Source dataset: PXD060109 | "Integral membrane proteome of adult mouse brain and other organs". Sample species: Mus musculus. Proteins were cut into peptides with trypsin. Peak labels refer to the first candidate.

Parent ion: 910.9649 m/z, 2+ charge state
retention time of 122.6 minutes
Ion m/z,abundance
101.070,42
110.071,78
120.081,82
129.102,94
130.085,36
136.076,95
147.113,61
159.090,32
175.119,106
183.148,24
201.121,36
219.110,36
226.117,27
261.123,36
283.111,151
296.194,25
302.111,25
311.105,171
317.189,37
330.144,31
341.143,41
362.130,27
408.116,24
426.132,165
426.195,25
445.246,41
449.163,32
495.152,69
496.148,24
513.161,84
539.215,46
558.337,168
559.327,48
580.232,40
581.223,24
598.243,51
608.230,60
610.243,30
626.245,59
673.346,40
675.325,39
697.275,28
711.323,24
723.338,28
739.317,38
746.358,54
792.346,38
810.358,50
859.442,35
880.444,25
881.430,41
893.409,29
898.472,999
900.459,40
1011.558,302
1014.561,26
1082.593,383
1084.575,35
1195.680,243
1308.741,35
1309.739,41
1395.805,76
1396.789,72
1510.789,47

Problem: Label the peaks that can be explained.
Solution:
| m/z | ion |
|---|---|
| 101.07 | imm(Q) |
| 136.08 | imm(Y) |
| 175.12 | y_1 |
| 201.12 | internal SL |
| 226.12 | internal PQ |
| 283.11 | a_2 |
| 311.11 | b_2 |
| 317.19 | y_3 |
| 341.14 | internal PQD |
| 408.12 | b_3-H2O |
| 426.13 | b_3 |
| 445.25 | y_4 |
| 449.16 | b_4-CH4SO |
| 495.15 | b_4-H2O |
| 513.16 | b_4 |
| 558.34 | y_5 |
| 608.23 | b_5-H2O |
| 626.25 | b_5 |
| 792.35 | b_7-H2O |
| 810.36 | b_7 |
| 881.43 | y_8-NH3 |
| 898.47 | y_8 |
| 1011.56 | y_9 |
| 1082.59 | y_10 |
| 1195.68 | y_11 |
| 1308.74 | y_12 |
| 1309.74 | y_12 M+1 |
| 1395.81 | y_13 |

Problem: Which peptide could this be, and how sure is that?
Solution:
- M[Oxidation]YDSLLALPQDLQAAR (prob. 99%)

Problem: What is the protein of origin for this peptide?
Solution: Claudin-3 (Cldn3, Q9Z0G9), residues 65 to 80.